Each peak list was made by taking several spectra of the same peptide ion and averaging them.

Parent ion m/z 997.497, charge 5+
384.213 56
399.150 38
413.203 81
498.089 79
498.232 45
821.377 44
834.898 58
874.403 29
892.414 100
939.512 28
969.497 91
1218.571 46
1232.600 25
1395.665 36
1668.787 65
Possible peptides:
  ATTQQSGFAPAASPLASTIVQTPDDAIVAGFTSIPSQGDNMPAYHARPK	0.60
Fragment ions: 939.512 (y8), 1668.787 (y15), 834.898 (y15++), 821.377 (b8), 892.414 (b9), 1218.571 (b13), 874.403 (b9-H2O), 399.150 (internal PDDA)

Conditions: Sample: Escherichia coli. The peptide ions were fragmented by HCD.